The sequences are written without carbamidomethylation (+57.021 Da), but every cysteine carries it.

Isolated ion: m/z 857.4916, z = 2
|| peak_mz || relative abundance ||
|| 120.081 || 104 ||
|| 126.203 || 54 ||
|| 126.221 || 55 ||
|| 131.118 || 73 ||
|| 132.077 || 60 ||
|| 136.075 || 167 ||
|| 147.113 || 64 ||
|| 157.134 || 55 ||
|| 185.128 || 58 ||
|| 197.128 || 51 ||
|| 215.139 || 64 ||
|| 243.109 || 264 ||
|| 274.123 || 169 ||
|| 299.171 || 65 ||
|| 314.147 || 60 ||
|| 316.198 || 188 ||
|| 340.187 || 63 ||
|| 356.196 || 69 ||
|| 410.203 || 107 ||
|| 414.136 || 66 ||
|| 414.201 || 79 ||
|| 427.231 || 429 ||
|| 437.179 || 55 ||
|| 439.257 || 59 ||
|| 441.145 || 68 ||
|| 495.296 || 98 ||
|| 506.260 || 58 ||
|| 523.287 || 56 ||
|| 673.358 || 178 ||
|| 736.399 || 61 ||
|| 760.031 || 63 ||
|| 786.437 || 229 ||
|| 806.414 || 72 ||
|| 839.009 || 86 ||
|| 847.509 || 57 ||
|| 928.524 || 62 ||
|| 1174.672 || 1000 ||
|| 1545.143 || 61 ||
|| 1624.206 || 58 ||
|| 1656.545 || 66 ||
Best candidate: LANQIPEIVYALLEK
Estimated confidence: 90%
Alternatives: none
Modifications: none; Chemical formula: C80H132N18O23; Monoisotopic mass: 1712.9713 Da; Precursor mass error: -1.5 ppm; Bond coverage: 5 of 14; From protein: FAM172 family protein homolog CG10038 (CG10038, Q95RN0); Organism: Drosophila melanogaster; Stretches of unproven order: L1-A2, P6-E14
Peak identities:
* 1174.672 = y10
* 427.231 = b4
* 243.109 = int NQ
* 673.358 = int PEIVYA
* 136.075 = imm Y
* 410.203 = b4-NH3
* 356.196 = int NQI
* 299.171 = b3
* 147.113 = y1
* 340.187 = int IPE
* 314.147 = int ANQ
* 439.257 = int PEIV
* 185.128 = b2
* 523.287 = b5-NH3
* 157.134 = a2

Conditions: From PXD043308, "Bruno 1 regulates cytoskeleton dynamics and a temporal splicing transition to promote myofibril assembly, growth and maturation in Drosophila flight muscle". The sample is from Drosophila melanogaster. Recorded for this sample: material: flight muscle. The peptides come from proteins digested with trypsin. Mass spectrometer: Q Exactive HF. Fragmentation method: HCD.